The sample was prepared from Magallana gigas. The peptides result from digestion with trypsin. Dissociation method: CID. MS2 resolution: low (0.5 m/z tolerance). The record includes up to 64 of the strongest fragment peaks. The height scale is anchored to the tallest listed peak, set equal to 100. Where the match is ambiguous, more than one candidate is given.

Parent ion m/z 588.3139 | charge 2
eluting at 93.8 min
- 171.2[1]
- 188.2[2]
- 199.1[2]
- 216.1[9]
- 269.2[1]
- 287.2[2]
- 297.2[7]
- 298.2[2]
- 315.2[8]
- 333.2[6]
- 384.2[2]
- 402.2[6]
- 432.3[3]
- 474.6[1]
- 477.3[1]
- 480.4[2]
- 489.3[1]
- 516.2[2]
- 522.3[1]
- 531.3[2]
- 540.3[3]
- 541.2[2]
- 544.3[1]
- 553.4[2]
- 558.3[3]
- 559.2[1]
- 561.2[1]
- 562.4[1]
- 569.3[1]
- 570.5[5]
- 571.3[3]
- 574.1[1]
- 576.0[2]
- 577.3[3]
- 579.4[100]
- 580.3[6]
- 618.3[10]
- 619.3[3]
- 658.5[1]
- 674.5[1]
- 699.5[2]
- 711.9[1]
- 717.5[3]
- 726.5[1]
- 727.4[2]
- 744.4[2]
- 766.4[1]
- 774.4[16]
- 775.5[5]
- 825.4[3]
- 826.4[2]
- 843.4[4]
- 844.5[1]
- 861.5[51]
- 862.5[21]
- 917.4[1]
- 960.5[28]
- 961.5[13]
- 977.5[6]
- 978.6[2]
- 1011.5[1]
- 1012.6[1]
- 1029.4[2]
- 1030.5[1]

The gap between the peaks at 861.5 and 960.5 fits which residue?
The two peaks differ by 99.0; this matches valine (V), residue mass 99.1.

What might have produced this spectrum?
NTVSGVWVWK
ID confidence: 99%
Alternatives: n/a

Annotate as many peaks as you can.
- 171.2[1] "?"
- 188.2[2] "?"
- 199.1[2] "b2-NH3+"
- 216.1[9] "b2+"
- 269.2[1] "?"
- 287.2[2] "?"
- 297.2[7] "b3-H2O+"
- 298.2[2] "?"
- 315.2[8] "?"
- 333.2[6] "y2+"
- 384.2[2] "b4-H2O+"
- 402.2[6] "b4+"
- 432.3[3] "y3+"
- 474.6[1] "?"
- 477.3[1] "?"
- 480.4[2] "?"
- 489.3[1] "?"
- 516.2[2] "?"
- 522.3[1] "?"
- 531.3[2] "?"
- 540.3[3] "b6-H2O+"
- 541.2[2] "?"
- 544.3[1] "?"
- 553.4[2] "?"
- 558.3[3] "b6+"
- 559.2[1] "b6+ iso1"
- 561.2[1] "?"
- 562.4[1] "?"
- 569.3[1] "?"
- 570.5[5] "?"
- 571.3[3] "?"
- 574.1[1] "?"
- 576.0[2] "?"
- 577.3[3] "?"
- 579.4[100] "precursor-H2O++"
- 580.3[6] "?"
- 618.3[10] "y4+"
- 619.3[3] "y4+ iso1"
- 658.5[1] "?"
- 674.5[1] "?"
- 699.5[2] "?"
- 711.9[1] "?"
- 717.5[3] "y5+"
- 726.5[1] "?"
- 727.4[2] "?"
- 744.4[2] "?"
- 766.4[1] "?"
- 774.4[16] "y6+"
- 775.5[5] "y6+ iso1"
- 825.4[3] "b8-H2O+"
- 826.4[2] "?"
- 843.4[4] "?"
- 844.5[1] "?"
- 861.5[51] "y7+"
- 862.5[21] "y7+ iso1"
- 917.4[1] "?"
- 960.5[28] "y8+"
- 961.5[13] "y8+ iso1"
- 977.5[6] "?"
- 978.6[2] "?"
- 1011.5[1] "?"
- 1012.6[1] "?"
- 1029.4[2] "b9+"
- 1030.5[1] "b9+ iso1"

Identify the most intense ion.
You are looking at precursor-H2O++ at m/z 579.4, which corresponds to the whole peptide after loss of water.